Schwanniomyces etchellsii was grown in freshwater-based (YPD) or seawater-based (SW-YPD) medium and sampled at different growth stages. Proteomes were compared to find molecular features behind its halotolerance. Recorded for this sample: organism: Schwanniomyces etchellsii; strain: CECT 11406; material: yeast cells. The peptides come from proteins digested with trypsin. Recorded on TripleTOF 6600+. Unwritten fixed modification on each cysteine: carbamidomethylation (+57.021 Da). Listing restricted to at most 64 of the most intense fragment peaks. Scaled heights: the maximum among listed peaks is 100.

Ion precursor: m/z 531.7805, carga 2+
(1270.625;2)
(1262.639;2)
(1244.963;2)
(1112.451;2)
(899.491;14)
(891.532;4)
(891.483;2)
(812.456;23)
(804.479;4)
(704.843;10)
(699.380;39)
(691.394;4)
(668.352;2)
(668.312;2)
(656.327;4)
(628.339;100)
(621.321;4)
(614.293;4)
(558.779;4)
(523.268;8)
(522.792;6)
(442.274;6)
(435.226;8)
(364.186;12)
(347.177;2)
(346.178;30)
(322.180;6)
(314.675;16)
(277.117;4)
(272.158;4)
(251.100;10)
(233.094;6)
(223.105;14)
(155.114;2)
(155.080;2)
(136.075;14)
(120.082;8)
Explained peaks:
m/z 628.339: y5
m/z 314.675: y5^2+
m/z 699.380: y6
m/z 812.456: y7
m/z 899.491: y8
m/z 251.100: b2
m/z 364.186: b3
m/z 435.226: b4
m/z 233.094: b2-18
m/z 346.178: b3-18
m/z 223.105: a2
m/z 523.268: p-17^2+
m/z 272.158: int. SLA
m/z 136.075: immonium Y
Best candidate: YSLAPDQLR, very strong
Modified residues: none
Formula: C47H75N13O15
Calculated mass: 1061.5506 Da
Error: -3.9 ppm
Matched intensity: 77%
Bond coverage: 4 of 8